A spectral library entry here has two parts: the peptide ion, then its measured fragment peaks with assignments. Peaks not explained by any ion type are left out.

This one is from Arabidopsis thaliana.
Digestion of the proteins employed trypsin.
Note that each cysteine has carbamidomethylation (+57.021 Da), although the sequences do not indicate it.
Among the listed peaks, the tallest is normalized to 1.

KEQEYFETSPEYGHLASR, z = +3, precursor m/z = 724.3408
1029.508[1.000] y9,
515.256[0.699] b4,
803.423[0.467] y7,
640.354[0.459] y6,
446.268[0.274] y4,
175.119[0.253] y1,
954.434[0.245] b7,
1142.498[0.233] b9,
583.335[0.221] y5,
825.369[0.201] b6,
240.134[0.199] b2-H2O,
227.102[0.186] internal-PE,
558.777[0.174] y10++,
1116.541[0.160] y10,
245.127[0.159] y2-NH3,
316.166[0.159] y3-NH3,
932.450[0.153] y8,
678.316[0.149] b5,
402.212[0.136] y7++,
258.145[0.135] b2
Probability correct: 99%